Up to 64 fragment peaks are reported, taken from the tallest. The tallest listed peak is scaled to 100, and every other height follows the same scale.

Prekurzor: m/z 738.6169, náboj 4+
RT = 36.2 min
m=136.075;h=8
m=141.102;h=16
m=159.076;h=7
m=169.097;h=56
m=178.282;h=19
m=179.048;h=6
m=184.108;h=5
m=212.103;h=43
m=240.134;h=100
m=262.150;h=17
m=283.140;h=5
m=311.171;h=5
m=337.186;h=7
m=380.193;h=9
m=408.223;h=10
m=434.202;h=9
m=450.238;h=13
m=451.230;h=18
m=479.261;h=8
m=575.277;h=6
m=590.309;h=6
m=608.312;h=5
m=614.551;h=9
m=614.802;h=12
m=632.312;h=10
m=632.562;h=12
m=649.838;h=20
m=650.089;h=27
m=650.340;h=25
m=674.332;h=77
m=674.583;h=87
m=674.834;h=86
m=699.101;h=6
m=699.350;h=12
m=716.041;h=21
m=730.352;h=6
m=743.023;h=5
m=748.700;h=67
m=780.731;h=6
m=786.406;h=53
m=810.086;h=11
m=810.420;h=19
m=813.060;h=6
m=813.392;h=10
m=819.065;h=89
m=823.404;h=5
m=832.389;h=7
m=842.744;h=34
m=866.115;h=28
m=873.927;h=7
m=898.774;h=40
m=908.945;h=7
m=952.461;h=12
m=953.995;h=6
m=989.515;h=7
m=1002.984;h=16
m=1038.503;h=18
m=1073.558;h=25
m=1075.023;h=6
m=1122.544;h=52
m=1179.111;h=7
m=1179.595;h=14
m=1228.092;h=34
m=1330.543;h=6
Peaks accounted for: 141.102 = internal-PA-CO, 159.076 = b2, 169.097 = internal-PA, 184.108 = internal-PN-CO, 212.103 = internal-PN, 240.134 = b3-H2O, 262.150 = y2, 283.140 = internal-APN, 337.186 = b4-H2O, 380.193 = internal-APNP, 408.223 = b5-H2O, 450.238 = y8^2+, 451.230 = internal-PAAPN, 479.261 = b6-H2O, 575.277 = y5, 674.332 = y26^4+, 674.583 = y26^4+ M+1, 674.834 = y26^4+ M+2, 699.101 = y27^4+, 699.350 = y27^4+ M+1, 748.700 = y21^3+, 819.065 = y23^3+, 842.744 = y24^3+, 898.774 = y26^3+, 908.945 = y16^2+, 952.461 = y17^2+, 953.995 = y18-H3PO4^2+, 989.515 = y19-H3PO4^2+, 1002.984 = y18^2+, 1038.503 = y19^2+, 1073.558 = y21-H3PO4^2+, 1122.544 = y21^2+, 1179.111 = y23-H3PO4^2+, 1228.092 = y23^2+
Peptide: ASVPAAPNPAATSATS[Phospho]VHVRSPARPSESR
Probability correct: 0.40
Also possible: ASVPAAPNPAATSATSVHVRS[Phospho]PARPSESR - 0.25; ASVPAAPNPAATSAT[Phospho]SVHVRSPARPSESR - 0.15

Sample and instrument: The specimen is from Homo sapiens. Sample details: strain: U2OS; material: cells; genotype: overexpression of TMEM55B-GFP; extract: GFP immunoprecipitation, gel bands. The peptides come from proteins digested with trypsin. Fragmentation was carried out by HCD, with Orbitrap Fusion Lumos as the instrument.